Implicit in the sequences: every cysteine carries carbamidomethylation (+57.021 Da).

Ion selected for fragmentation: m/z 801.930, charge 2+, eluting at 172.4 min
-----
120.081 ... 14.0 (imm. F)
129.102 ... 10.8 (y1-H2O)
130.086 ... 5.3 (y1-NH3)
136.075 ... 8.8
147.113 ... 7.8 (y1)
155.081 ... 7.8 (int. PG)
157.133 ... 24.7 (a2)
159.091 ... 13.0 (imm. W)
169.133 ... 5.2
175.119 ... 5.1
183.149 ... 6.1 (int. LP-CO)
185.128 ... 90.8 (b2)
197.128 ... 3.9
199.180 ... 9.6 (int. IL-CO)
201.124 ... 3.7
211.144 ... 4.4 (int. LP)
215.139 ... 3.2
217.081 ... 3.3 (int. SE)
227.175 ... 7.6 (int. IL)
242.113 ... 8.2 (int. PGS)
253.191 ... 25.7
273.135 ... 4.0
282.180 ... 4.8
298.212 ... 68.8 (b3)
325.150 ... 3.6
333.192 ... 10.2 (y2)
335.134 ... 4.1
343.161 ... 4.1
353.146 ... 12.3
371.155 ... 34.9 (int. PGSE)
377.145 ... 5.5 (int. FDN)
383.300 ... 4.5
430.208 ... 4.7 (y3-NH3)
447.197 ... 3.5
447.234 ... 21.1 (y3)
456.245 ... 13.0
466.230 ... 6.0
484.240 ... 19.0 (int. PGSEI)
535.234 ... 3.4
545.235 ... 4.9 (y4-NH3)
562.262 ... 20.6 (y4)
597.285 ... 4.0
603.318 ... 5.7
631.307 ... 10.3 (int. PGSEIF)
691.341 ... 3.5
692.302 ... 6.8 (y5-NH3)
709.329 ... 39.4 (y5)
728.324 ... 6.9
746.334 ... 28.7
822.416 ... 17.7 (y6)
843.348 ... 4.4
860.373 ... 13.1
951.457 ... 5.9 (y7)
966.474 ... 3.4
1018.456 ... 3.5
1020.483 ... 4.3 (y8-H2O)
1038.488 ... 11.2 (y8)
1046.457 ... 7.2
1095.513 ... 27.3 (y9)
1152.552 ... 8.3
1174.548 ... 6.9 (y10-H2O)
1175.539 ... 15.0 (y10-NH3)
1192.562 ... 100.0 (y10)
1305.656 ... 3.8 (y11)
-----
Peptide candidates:
#1 LAILPGSEIFDNWK (prob. 99%)
PTMs: none; Molecular formula: C76H115N17O21; Calculated monoisotopic mass: 1601.8453 Da; Backbone bonds with an ion: 12 of 13

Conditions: The sample derives from Schistosoma mansoni. Experimental condition: material: male head; time: adult, 45 days after mouse infection; sex: male. Digestion enzyme: trypsin.